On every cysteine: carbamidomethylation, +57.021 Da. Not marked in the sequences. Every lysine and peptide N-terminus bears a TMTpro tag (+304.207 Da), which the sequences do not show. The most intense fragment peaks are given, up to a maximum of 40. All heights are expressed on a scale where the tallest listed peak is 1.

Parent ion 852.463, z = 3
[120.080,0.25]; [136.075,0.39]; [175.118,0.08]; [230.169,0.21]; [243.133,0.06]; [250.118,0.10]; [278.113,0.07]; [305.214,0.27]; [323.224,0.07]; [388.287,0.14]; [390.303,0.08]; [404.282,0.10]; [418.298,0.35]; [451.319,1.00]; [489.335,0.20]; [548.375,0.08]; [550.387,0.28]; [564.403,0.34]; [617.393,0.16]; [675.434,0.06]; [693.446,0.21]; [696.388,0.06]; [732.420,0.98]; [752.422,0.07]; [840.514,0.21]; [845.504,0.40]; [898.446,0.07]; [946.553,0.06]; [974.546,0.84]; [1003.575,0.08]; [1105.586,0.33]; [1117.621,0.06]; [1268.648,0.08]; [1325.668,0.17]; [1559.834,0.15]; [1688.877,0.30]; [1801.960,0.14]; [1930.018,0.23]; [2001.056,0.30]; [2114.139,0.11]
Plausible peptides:
  IAQDLEMYGINYFEIK, probability 0.99
PTMs: only the fixed ones
Molecular formula: C106[13C]14H185N21[15N]4O33S
Theoretical neutral mass: 2554.3638 Da
Intensity explained: 74%
Bonds covered: 15 of 15
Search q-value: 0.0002
Protein: Ezrin (Ezr, P26040)
Taxon: Mus musculus
Peak identities:
[120.080,0.25] Imm-F; [136.075,0.39] Imm-Y; [175.118,0.08] unknown; [230.169,0.21] unknown; [243.133,0.06] int(LE); [250.118,0.10] int(NY-CO); [278.113,0.07] int(NY); [305.214,0.27] intact tag; [323.224,0.07] unknown; [388.287,0.14] unknown; [390.303,0.08] a1; [404.282,0.10] unknown; [418.298,0.35] b1; [451.319,1.00] y1; [489.335,0.20] b2; [548.375,0.08] unknown; [550.387,0.28] unknown; [564.403,0.34] y2; [617.393,0.16] b3; [675.434,0.06] y3-H2O; [693.446,0.21] y3; [696.388,0.06] unknown; [732.420,0.98] b4; [752.422,0.07] unknown; [840.514,0.21] y4; [845.504,0.40] b5; [898.446,0.07] unknown; [946.553,0.06] a6; [974.546,0.84] b6; [1003.575,0.08] y5; [1105.586,0.33] b7; [1117.621,0.06] y6; [1268.648,0.08] b8; [1325.668,0.17] b9; [1559.834,0.15] unknown; [1688.877,0.30] unknown; [1801.960,0.14] unknown; [1930.018,0.23] unknown; [2001.056,0.30] unknown; [2114.139,0.11] unknown

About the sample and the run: organism=Mus musculus. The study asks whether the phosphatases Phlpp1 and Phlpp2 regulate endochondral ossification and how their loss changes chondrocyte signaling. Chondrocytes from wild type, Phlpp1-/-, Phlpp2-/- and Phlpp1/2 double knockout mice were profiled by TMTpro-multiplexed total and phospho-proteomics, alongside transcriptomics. Conditions of this sample: material: chondrocytes; extract: total protein (unenriched); fraction: 09. Protease: trypsin. These spectra were measured on Orbitrap Fusion Lumos.